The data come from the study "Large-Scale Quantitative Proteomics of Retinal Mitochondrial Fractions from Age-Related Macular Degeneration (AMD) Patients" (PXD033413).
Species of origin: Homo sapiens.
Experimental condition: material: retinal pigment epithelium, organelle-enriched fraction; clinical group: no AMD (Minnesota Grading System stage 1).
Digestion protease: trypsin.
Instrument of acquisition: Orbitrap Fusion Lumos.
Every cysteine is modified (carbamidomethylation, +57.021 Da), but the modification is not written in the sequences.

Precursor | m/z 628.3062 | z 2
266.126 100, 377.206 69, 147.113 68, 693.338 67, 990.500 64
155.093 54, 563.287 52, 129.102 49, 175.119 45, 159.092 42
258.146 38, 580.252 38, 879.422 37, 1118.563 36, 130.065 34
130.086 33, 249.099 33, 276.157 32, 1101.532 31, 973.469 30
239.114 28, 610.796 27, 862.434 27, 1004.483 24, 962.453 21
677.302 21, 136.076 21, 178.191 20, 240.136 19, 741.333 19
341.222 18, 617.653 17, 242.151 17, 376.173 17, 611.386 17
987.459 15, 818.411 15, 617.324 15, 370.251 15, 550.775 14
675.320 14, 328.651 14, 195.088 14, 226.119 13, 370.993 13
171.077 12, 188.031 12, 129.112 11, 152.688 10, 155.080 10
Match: HQQDALWTEK, probability 99%
Modifications: none; Elemental formula: C55H82N16O18; Precursor mass error: -1.2 ppm; Share of listed intensity explained: 62%; Cleavages seen: 8 of 9; Organism: Homo sapiens; Precursor neutral mass: 1254.598 Da
Ion assignments: 147.113 -> y1, 276.157 -> y2, 377.206 -> y3, 563.287 -> y4, 862.434 -> y7, 990.500 -> y8, 1118.563 -> y9, 266.126 -> b2, 580.252 -> b5, 693.338 -> b6, 879.422 -> b7, 129.102 -> y1-18, 130.086 -> y1-17, 258.146 -> y2-18, 973.469 -> y8-17, 1101.532 -> y9-17, 550.775 -> y9-18^2, 249.099 -> b2-17, 376.173 -> b3-18, 675.320 -> b6-18, 962.453 -> b8-18, 159.092 -> immonium W